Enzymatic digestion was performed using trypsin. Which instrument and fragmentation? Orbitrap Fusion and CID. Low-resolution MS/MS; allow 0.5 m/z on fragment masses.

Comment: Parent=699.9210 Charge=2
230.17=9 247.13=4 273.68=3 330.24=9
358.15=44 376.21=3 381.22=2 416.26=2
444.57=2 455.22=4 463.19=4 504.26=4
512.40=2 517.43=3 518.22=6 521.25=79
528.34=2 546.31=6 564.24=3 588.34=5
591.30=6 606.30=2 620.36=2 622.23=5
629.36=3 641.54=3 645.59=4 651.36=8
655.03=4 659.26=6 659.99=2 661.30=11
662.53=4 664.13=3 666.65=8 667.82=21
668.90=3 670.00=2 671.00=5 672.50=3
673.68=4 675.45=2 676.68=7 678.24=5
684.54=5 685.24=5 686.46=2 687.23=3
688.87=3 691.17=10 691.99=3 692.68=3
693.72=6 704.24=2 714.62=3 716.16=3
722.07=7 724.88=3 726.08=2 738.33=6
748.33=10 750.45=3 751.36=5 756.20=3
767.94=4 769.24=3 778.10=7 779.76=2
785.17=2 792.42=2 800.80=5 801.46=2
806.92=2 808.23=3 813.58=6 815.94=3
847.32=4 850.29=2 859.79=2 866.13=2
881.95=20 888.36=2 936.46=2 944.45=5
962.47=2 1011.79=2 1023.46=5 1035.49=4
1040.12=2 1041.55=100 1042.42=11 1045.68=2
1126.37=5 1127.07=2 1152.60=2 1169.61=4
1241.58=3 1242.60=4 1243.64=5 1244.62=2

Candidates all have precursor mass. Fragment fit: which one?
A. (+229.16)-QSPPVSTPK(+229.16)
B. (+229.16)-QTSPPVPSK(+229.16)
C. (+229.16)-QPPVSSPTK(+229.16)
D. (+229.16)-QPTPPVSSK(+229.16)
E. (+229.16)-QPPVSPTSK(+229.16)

Selected: E, (+229.16)-QPPVSPTSK(+229.16). Totals of matched b and y ions: 8 for A, 11 for B, 12 for C, 10 for D and 15 for E.

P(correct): 0.99
Fragment annotation: 376.21 -> y1, 463.19 -> y2, 564.24 -> y3, 661.30 -> y4, 748.33 -> y5, 944.45 -> y7, 1041.55 -> y8, 521.25 -> y8^2, 358.15 -> b1, 455.22 -> b2, 651.36 -> b4, 738.33 -> b5, 936.46 -> b7, 1023.46 -> b8, 546.31 -> y3-H2O, 330.24 -> a1, 691.17 -> prec-H2O^2, 1042.42 -> y8 13C